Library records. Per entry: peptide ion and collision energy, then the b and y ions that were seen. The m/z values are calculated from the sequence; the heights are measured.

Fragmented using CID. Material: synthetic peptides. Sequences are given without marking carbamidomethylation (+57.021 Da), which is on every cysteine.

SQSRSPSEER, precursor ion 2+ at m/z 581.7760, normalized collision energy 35
859.390, 100 "b8"
304.162, 75 "y2"
860.422, 53 "y7"
988.433, 30 "b9"
704.321, 18 "y6"
546.263, 16 "b5"
617.289, 16 "y5"
175.119, 15 "y1"
538.260, 9 "y9++"
459.231, 8 "b4"
216.098, 7 "b2"
430.715, 6 "y7++"
433.204, 6 "y3"
520.236, 6 "y4"
643.316, 4 "b6"
730.348, 4 "b7"
303.130, 3 "b3"
365.678, 3 "b7++"
474.231, 3 "y8++"
494.720, 3 "b9++"
309.148, 2 "y5++"
947.454, 2 "y8"

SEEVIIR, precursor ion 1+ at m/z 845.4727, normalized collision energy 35
629.398, 100 "y5"
500.355, 66 "y4"
445.193, 32 "b4"
346.124, 23 "b3"
558.277, 19 "b5"
671.361, 5 "b6"
288.203, 3 "y2"
401.287, 3 "y3"
758.441, 2 "y6"

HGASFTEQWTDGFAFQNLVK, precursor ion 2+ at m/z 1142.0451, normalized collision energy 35
1023.562, 100 "y9"
1260.528, 77 "b11"
1044.453, 37 "b9"
1019.458, 33 "b18++"
1239.637, 30 "y11"
819.472, 29 "y7"
1425.716, 27 "y12"
1682.817, 27 "y14"
1464.618, 25 "b13"
1535.655, 24 "b14"
858.374, 23 "b8"
1783.865, 17 "y15"
1553.775, 15 "y13"
1073.516, 13 "y19++"
730.315, 12 "b7"
748.435, 11 "y6"
965.970, 11 "y16++"
966.541, 10 "y8"
473.308, 9 "y4"
1068.992, 9 "b19++"
1810.782, 9 "b16"
841.865, 8 "b15++"
601.367, 7 "y5"
500.225, 6 "b5"
732.813, 6 "b13++"
1924.825, 5 "b17"
1930.933, 5 "y16"
1317.549, 4 "b12"
713.362, 3 "y12++"
768.331, 3 "b14++"
1145.501, 3 "b10"
659.278, 2 "b12++"
892.436, 2 "y15++"
359.265, 1 "y3"
620.322, 1 "y11++"
1009.486, 1 "y17++"

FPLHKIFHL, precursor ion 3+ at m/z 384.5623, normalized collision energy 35
502.806, 100 "y8++"
454.279, 18 "y7++"
510.793, 11 "b8++"
397.737, 10 "y6++"
329.208, 5 "y5++"
368.729, 5 "b6++"
529.313, 5 "y4"
312.187, 4 "b5++"
245.128, 3 "b2"
416.229, 3 "y3"
495.271, 3 "b4"
132.102, 2 "y1"
269.161, 2 "y2"
657.408, 2 "y5"
794.467, 2 "y6"

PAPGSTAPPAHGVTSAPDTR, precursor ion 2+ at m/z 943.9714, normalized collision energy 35
859.926, 100 "y18++"
1305.655, 64 "y13"
1611.776, 15 "b18"
903.453, 12 "y9"
653.331, 10 "y13++"
895.445, 7 "y19++"
1040.512, 7 "y10"
276.167, 6 "y2"
582.288, 6 "b7"
984.490, 6 "b11"
1208.602, 6 "y12"
1376.692, 6 "y14"
1399.696, 6 "b16"
847.431, 5 "b10"
488.246, 4 "y4"
747.363, 4 "y7"
1140.580, 4 "b13"
646.315, 3 "y6"
1041.511, 3 "b12"
559.283, 2 "y5"
688.849, 2 "y14++"
811.400, 2 "y17++"
1111.549, 2 "y11"
1241.627, 2 "b14"
1477.739, 2 "y15"
492.749, 1 "b11++"
679.341, 1 "b8"
1328.659, 1 "b15"

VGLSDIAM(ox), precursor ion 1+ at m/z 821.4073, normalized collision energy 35
656.361, 100 "b7"
585.324, 76 "b6"
472.240, 27 "b5"
552.233, 17 "y5"
665.317, 12 "y6"
465.201, 10 "y4"
350.174, 9 "y3"
722.339, 7 "y7"
270.181, 3 "b3"
357.213, 3 "b4"
237.090, 2 "y2"

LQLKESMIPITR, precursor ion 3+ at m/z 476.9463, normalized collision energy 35
486.303, 100 "y4"
243.655, 45 "y4++"
830.444, 23 "b7"
943.528, 17 "b8"
175.119, 11 "y1"
594.344, 11 "y10++"
415.726, 9 "b7++"
242.150, 8 "b2"
389.251, 7 "y3"
276.167, 5 "y2"
355.234, 5 "b3"
300.197, 4 "y5++"
599.388, 3 "y5"
483.329, 2 "b4"
520.794, 2 "b9++"
577.336, 2 "b10++"
612.372, 1 "b5"

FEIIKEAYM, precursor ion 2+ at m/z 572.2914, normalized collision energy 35
867.464, 100 "y7"
277.118, 72 "b2"
994.524, 59 "b8"
754.380, 57 "y6"
641.296, 36 "y5"
390.202, 31 "b3"
831.461, 25 "b7"
503.286, 23 "b4"
313.122, 21 "y2"
497.766, 10 "b8++"
513.201, 7 "y4"
434.236, 5 "y7++"
498.757, 5 "y8++"
631.381, 3 "b5"
760.424, 3 "b6"
996.507, 3 "y8"
416.234, 2 "b7++"
384.159, 1 "y3"

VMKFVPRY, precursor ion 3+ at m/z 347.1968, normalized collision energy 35
435.235, 100 "y3"
470.757, 38 "y7++"
303.178, 36 "b5++"
218.121, 28 "y3++"
405.237, 13 "y6++"
338.182, 8 "y2"
605.348, 7 "b5"
231.116, 5 "b2"
182.081, 3 "y1"
506.280, 3 "b4"
681.372, 3 "y5"

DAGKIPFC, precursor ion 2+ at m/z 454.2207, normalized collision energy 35
721.370, 100 "y6"
423.170, 40 "y3"
729.393, 33 "b7"
485.272, 30 "b5"
187.071, 28 "b2"
536.254, 27 "y4"
179.048, 22 "y1"
372.188, 16 "b4"
396.707, 5 "y7++"
664.349, 5 "y5"
186.598, 4 "b4++"
326.117, 4 "y2"
582.325, 4 "b6"
244.093, 2 "b3"

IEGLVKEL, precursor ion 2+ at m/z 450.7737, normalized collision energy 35
658.413, 100 "y6"
243.134, 51 "b2"
488.308, 23 "y4"
385.226, 16 "b7++"
389.239, 12 "y3"
769.445, 12 "b7"
413.239, 10 "b4"
787.456, 9 "y7"
512.308, 8 "b5"
300.155, 6 "b3"
640.403, 5 "b6"
261.145, 3 "y2"
394.232, 3 "y7++"
601.392, 3 "y5"
132.102, 1 "y1"